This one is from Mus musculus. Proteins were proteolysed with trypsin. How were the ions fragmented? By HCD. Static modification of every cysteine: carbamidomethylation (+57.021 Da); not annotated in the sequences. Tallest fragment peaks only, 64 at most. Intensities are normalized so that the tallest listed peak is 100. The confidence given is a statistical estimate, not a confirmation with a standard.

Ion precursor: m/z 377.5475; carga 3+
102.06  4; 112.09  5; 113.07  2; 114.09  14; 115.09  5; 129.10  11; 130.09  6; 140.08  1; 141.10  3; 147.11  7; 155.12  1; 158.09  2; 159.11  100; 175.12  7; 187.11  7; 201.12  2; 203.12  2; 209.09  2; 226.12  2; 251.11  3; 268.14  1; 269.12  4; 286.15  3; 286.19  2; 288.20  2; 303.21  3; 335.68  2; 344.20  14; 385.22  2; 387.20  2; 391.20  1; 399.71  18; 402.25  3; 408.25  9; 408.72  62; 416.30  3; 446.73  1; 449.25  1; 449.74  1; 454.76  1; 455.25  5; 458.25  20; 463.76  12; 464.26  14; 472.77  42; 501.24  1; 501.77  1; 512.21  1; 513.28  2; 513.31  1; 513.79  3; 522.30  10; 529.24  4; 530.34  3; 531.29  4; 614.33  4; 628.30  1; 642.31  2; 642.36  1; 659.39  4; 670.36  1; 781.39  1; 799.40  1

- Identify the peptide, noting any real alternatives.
  SVERENIRK
Certainty: 99%

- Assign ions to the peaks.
  147.11 y1 | 303.21 y2 | 416.30 y3 | 530.34 y4 | 659.39 y5 | 408.25 y6 2+ | 472.77 y7 2+ | 522.30 y8 2+ | 187.11 b2 | 129.10 y1-H2O | 130.09 y1-NH3 | 286.19 y2-NH3 | 513.31 y4-NH3 | 642.36 y5-NH3 | 463.76 y7-H2O 2+ | 464.26 y7-NH3 2+ | 513.79 y8-NH3 2+ | 159.11 a2 | 268.14 internal ER-H2O | 286.15 internal ER | 385.22 internal VER | 513.28 internal RENI | 529.24 internal EREN | 102.06 imm. E | 112.09 imm. R-NH3

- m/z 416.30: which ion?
  m/z 416.30 is identified as y3, representing the last 3 residues (IRK), charge 1+.

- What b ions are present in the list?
  b2.

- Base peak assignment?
  The ion a2 accounts for m/z 159.11: the first 2 residues (SV), charge 1+, minus CO.